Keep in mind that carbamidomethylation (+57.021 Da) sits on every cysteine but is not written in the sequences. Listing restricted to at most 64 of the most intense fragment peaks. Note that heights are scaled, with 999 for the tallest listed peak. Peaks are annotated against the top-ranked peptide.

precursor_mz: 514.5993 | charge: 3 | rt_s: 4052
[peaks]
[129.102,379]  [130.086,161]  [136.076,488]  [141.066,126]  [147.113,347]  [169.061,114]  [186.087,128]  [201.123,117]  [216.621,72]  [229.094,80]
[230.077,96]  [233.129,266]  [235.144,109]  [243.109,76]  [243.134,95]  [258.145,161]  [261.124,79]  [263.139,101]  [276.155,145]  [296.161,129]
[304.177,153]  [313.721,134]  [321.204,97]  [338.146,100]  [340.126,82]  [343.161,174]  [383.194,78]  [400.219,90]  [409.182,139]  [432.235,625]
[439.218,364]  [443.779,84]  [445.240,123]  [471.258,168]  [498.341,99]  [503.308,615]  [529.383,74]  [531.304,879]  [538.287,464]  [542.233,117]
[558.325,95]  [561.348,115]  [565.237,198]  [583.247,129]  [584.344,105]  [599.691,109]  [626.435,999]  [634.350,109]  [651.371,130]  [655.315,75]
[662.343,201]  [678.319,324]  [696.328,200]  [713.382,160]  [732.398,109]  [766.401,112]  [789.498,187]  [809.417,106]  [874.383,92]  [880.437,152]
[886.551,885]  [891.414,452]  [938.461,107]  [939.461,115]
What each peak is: 129.10: y1-H2O, 130.09: y1-NH3, 136.08: imm. Y, 147.11: y1, 216.62: b3++, 258.15: y2-H2O, 276.16: y2, 304.18: b2, 343.16: internal NDI, 432.24: b3, 439.22: y3, 503.31: a4, 531.30: b4, 538.29: y4, 634.35: y5-NH3, 651.37: y5, 662.34: b5, 766.40: y6, 874.38: b7-NH3, 880.44: y7, 891.41: b7
Ranking:
1) RFQVMNDIVYEK (prob. 99%)
Theoretical neutral mass: 1540.7708 Da
Matched intensity: 48%
Bonds covered: 10 of 11
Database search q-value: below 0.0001
Protein match: U5 small nuclear ribonucleoprotein 200 kDa helicase (LOC113505650, A0A7E5WTU0)
Taxon: Trichoplusia ni
Measured neutral mass: 1540.776 Da

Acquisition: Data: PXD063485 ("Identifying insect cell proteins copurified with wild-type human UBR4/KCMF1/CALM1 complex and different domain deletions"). Taxon: Trichoplusia ni. The sample: strain: High Five cells; material: purified recombinant human UBR4/KCMF1/CALM1 complex with copurified insect proteins; extract: HisTrap affinity and size-exclusion purification. Cleaved with trypsin. The fragmentation method was HCD, and the measurements were made on Orbitrap Exploris 480.